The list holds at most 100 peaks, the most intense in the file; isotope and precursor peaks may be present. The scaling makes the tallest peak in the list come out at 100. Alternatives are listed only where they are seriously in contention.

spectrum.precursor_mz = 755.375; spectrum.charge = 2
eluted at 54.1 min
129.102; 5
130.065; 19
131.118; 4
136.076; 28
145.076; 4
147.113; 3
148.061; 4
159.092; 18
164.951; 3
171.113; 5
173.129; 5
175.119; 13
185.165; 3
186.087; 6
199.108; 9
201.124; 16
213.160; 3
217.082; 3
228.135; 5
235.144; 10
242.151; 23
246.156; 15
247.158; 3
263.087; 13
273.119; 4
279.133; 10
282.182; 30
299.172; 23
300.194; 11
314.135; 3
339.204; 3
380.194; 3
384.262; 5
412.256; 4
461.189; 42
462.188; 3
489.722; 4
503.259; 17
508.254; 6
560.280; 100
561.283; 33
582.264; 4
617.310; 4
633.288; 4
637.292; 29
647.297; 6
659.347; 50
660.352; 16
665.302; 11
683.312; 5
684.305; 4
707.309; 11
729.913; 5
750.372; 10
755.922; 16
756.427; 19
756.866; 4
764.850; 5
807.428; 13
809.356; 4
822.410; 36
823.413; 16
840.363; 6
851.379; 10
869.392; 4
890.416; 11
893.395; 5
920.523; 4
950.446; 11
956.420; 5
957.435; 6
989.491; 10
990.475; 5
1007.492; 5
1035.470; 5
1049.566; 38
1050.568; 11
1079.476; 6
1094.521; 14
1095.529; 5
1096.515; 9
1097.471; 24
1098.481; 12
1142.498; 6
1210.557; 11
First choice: LSVLGAEHIEPTDE [99%]
Modified residues: none; Intensity explained: 27%; Precursor neutral mass: 1508.735 Da; Residues whose order the peaks leave open: L1-S2, G5-E7, P11-T12
Matched peaks: y4+ 461.19 | b10+ 1049.57 | b3-H2O+ 282.18 | y10+ 1097.47 | int. LGA 242.15 | b2+ 201.12 | y2+ 263.09 | b8+ 807.43 | y10+ isotope 1098.48 | b3+ 300.19 | y11+ 1210.56 | b10+ isotope 1050.57 | y10-H2O+ 1079.48 | y7+ 840.36 | a2+ 173.13 | y1+ 148.06 | b9+ 920.52 | y4+ isotope 462.19 | int. PTD 314.14 | int. EHI 380.19

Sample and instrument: Proteolytic enzyme: trypsin. MS instrument: Q Exactive | fragmentation: HCD.